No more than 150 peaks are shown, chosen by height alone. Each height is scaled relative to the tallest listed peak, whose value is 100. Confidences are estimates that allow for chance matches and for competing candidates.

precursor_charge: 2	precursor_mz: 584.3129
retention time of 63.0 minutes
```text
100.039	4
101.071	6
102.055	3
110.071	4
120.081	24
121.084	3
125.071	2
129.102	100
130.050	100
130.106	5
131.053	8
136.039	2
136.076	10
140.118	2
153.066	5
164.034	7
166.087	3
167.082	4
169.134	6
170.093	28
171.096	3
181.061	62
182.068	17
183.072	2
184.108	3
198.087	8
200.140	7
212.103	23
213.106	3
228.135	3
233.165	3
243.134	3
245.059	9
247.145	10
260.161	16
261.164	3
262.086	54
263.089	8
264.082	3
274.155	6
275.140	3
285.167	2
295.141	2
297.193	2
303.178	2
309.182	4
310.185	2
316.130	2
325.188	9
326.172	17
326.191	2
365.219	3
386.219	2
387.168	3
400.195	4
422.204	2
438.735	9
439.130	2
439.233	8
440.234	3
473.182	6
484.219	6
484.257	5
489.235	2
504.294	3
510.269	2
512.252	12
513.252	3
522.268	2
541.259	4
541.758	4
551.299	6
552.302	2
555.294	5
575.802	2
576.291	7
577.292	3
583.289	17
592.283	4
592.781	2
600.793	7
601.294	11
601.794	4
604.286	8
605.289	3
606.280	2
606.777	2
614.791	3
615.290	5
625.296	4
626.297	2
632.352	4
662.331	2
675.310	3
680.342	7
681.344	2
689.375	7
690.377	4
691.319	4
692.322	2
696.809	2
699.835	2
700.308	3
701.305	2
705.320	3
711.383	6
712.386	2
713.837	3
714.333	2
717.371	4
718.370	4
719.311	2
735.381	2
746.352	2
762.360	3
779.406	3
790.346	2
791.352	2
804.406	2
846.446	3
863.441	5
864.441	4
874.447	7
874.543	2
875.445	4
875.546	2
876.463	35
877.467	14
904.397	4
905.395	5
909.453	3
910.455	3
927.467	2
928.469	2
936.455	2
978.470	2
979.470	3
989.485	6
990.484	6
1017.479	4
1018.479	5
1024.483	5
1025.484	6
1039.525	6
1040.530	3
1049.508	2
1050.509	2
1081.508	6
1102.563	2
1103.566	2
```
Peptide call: KYPVEWAKF
Match probability: 90%
Modifications: none
Chemical formula: C59H82N12O13
Calculated mass: 1166.6124 Da
Error: -1.0 ppm
Protein's organism: Homo sapiens
Observed mass: 1166.611 Da
Identified fragments:
imm(E)	102.055
imm(F)	120.081
imm(F) iso1	121.084
imm(Y)	136.076
y1+	166.087
b2-H2O+	274.155
b2-NH3+	275.140
y3+	365.219
y7++	438.735
y7++ iso1	439.233
y4+	551.299
y4+ iso1	552.302
p-NH3++	575.802
y5-H2O+	662.331
y5+	680.342
y5+ iso1	681.344
y6+	779.406
b7+	874.447
b7+ iso1	875.445
y7+	876.463
y7+ iso1	877.467
y8+	1039.525
y8+ iso1	1040.530

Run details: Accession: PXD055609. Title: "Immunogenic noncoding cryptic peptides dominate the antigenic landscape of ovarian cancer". The sample was sourced from Homo sapiens. Sample conditions: clinical group: metastatic ovarian cancer; extract: HLA class I immunopeptidome. No protease was used to prepare these peptides. Fragmentation: HCD; instrument: Orbitrap Eclipse.